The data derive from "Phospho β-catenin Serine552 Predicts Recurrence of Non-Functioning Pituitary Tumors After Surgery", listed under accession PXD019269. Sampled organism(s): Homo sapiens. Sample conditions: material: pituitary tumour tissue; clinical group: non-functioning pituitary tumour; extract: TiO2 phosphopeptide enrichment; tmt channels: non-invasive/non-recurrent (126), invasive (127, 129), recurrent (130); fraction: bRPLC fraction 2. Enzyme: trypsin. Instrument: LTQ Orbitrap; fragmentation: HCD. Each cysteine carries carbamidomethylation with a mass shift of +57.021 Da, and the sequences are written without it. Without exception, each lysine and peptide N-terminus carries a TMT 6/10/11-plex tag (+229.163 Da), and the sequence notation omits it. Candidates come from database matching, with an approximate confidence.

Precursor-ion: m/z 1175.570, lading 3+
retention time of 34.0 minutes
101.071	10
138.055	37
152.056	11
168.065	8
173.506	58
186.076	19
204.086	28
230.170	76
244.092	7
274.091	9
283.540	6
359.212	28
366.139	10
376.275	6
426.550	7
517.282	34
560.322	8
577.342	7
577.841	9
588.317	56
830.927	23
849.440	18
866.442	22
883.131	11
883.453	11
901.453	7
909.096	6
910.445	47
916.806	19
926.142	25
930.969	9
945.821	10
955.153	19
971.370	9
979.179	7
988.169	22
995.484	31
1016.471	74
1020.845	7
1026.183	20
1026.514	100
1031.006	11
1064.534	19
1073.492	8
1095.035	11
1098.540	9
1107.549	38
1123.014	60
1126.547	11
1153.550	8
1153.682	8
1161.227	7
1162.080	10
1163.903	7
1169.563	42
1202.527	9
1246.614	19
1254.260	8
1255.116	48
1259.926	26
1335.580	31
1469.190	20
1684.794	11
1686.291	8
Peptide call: EGTAPSEN[Deamidated]GETKAEEAQKTESVDNEGE, 0.99
PTMs: deamidation on N8
Chemical formula: C136[13C]12H237N34[15N]3O61
Calculated monoisotopic mass: 3523.6894 Da
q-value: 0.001
Protein's organism: Homo sapiens
Matched peaks:
101.071	10 imm(Q)
138.055	37 unassigned
152.056	11 unassigned
168.065	8 unassigned
173.506	58 unassigned
186.076	19 unassigned
204.086	28 unassigned
230.170	76 tag ion
244.092	7 unassigned
274.091	9 unassigned
283.540	6 unassigned
359.212	28 b1
366.139	10 unassigned
376.275	6 unassigned
426.550	7 unassigned
517.282	34 b3
560.322	8 a4
577.342	7 unassigned
577.841	9 unassigned
588.317	56 b4
830.927	23 b12²⁺
849.440	18 unassigned
866.442	22 b13²⁺
883.131	11 unassigned
883.453	11 unassigned
901.453	7 b7
909.096	6 unassigned
910.445	47 unassigned
916.806	19 unassigned
926.142	25 unassigned
930.969	9 b14²⁺
945.821	10 unassigned
955.153	19 unassigned
971.370	9 unassigned
979.179	7 unassigned
988.169	22 unassigned
995.484	31 b15²⁺
1016.471	74 b8
1020.845	7 unassigned
1026.183	20 unassigned
1026.514	100 unassigned
1031.006	11 b16²⁺
1064.534	19 unassigned
1073.492	8 b9
1095.035	11 b17²⁺
1098.540	9 unassigned
1107.549	38 unassigned
1123.014	60 unassigned
1126.547	11 unassigned
1153.550	8 unassigned
1153.682	8 unassigned
1161.227	7 unassigned
1162.080	10 y17²⁺
1163.903	7 unassigned
1169.563	42 p-H2O³⁺
1202.527	9 b10
1246.614	19 y19-NH3²⁺
1254.260	8 unassigned
1255.116	48 y19²⁺
1259.926	26 unassigned
1335.580	31 unassigned
1469.190	20 y23²⁺
1684.794	11 unassigned
1686.291	8 unassigned